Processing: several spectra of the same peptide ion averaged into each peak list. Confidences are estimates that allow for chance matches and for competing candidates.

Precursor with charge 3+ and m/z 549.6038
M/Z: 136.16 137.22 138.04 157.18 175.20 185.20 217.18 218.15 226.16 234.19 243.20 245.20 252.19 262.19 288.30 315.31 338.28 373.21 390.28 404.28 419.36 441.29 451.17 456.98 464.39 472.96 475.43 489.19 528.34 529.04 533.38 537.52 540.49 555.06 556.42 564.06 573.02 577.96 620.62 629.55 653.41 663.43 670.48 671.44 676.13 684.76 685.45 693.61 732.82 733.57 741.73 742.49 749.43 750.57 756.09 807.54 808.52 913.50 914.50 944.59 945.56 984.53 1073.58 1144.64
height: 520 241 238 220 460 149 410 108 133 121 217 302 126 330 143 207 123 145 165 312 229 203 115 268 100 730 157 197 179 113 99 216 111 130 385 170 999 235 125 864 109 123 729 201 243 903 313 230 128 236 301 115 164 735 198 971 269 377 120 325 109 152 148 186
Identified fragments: 175.20 (y1+ +R), 288.30 (y2+ +L), 419.36 (y3+ +M), 556.42 (y4+ +H), 670.48 (y5+ +N), 807.54 (y6+ +H), 404.28 (y6++), 944.59 (y7+ +H), 472.96 (y7++), 1073.58 (y8+ +E), 1144.64 (y9+ +A), 573.02 (y9++), 629.55 (y10++ +L), 693.61 (y11++ +Q), 750.57 (y12++ +N), 262.19 (b2+ +FN), 390.28 (b3+ +Q), 489.19 (b8++), 157.18 (y1-H2O+), 653.41 (y5-NH3+), 564.06 (y9-H2O++), 245.20 (b2-NH3+), 373.21 (b3-NH3+), 234.19 (a2+), 537.52 (y8++ or b9-H2O++), 671.44 (y5+ isotope), 808.52 (y6+ isotope), 945.56 (y7+ isotope)
Peptide call: FNQLAEHHNHMLR
ID confidence: almost certain
PTMs: none
Formula: C71H107N25O19S
Monoisotopic mass: 1645.7896 Da
Backbone bonds with an ion: 12 of 12
Order not shown by the fragments: none

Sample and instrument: Sample: Zea mays. The fragmentation method was HCD. MS2 resolution: low (0.5 m/z tolerance).